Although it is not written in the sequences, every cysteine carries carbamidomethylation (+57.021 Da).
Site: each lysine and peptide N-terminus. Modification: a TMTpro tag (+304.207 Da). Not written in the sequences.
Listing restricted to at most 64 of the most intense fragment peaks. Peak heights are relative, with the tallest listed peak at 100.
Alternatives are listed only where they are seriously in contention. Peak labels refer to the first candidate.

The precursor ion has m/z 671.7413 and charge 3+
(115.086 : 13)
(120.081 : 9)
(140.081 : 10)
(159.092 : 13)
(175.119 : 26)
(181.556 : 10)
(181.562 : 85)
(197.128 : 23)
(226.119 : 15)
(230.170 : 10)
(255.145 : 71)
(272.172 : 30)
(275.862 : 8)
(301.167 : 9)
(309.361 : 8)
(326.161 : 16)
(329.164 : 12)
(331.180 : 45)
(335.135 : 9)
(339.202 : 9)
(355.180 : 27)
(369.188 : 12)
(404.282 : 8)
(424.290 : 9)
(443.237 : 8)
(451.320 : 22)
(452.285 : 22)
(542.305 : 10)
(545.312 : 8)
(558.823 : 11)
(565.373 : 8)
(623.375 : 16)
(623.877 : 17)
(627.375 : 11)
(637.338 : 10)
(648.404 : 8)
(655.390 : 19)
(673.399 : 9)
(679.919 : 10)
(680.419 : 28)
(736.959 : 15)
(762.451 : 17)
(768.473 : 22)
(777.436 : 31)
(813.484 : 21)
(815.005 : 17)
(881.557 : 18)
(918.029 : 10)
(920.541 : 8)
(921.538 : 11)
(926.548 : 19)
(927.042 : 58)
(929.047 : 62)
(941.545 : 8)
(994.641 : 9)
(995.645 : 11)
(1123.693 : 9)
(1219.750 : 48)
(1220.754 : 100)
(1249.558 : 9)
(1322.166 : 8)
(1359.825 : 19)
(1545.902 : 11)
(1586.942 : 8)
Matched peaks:
175.12,y1+
272.17,y2+
443.24,y4+
542.31,y5+
655.39,y6+
768.47,y7+
881.56,y8+
994.64,y9+
1219.75,y11+
452.29,b1+
623.38,b7++
679.92,b8++
255.15,y2-NH3+
369.19,y3-NH3+
777.44,b3-NH3+
424.29,a1+
339.20,internal-PQL
565.37,internal-PQLLL
120.08,immonium F
159.09,immonium W
623.88,b7++ iso1
995.65,y9+ iso1
Likeliest peptide: FWRPQLLLLVGNPR
Certainty: 99%
PTMs: only the fixed ones; Chemical formula: C90[13C]7H154N24[15N]2O20; Theoretical neutral mass: 2012.2008 Da; Mass error: +0.6 ppm; Explained intensity: 34%; Bonds covered: 10 of 13; Protein match: Solute carrier family 12 member 9 (SLC12A9, Q9BXP2); Order not fixed by the main ion series: W2-R3, P4-Q5, G11-N12

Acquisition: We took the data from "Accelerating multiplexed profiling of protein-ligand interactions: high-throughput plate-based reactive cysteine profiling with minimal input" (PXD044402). Source species: Homo sapiens. Sample details: strain: HEK293T; material: cell lysate; extract: DBIA-labelled cysteine peptides, streptavidin enrichment. The enzyme used for digestion was trypsin. Mass spectrometer: Orbitrap Eclipse. Fragmentation method: HCD.